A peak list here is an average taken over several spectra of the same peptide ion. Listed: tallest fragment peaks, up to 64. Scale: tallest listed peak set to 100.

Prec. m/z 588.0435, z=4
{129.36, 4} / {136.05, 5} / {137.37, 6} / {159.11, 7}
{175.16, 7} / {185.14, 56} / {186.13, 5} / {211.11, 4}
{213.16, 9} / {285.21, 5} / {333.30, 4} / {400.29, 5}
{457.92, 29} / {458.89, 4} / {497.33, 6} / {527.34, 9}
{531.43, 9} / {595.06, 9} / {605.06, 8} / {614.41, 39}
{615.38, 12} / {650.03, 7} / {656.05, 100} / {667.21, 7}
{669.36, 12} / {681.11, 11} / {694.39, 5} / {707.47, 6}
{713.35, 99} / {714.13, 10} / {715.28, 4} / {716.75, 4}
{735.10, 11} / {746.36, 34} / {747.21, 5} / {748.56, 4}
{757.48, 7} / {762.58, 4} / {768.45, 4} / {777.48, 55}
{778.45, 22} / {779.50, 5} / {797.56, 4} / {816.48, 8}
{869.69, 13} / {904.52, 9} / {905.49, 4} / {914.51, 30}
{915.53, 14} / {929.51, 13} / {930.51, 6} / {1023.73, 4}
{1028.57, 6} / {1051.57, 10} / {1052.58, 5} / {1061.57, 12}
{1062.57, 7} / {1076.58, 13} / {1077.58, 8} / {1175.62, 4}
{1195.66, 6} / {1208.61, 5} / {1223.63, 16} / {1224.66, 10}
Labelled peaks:
136.05: immonium Y
175.16: y1
185.14: a2
213.16: b2
333.30: y3
457.92: y8^2+
527.34: y5
531.43: y9^2+
605.06: y10^2+
614.41: y6
615.38: y6 iso1
656.05: y17^3+
713.35: y19^3+
735.10: y12^2+
746.36: y20^3+
748.56: b8-H2O
777.48: y7
778.45: y7 iso1
869.69: y15^2+
914.51: y8
915.53: y8 iso1
1028.57: b10
1061.57: y9
1062.57: y9 iso1
1208.61: y10
Likeliest peptide: LVGDARPGDFLFFHYSGHGTR
Estimated confidence: 99%
Runners-up: none
PTMs: none
Elemental formula: C108H153N31O29
Share of listed intensity explained: 69%
Backbone bonds with an ion: 14 of 20
Residues the ladder does not order: G3-D4, A5-R6, P7-D9, G17-H18, G19-T20

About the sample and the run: Sample origin: Zea mays. Dissociation method: HCD. Fragments were measured at unit resolution, so match them within 0.5 m/z.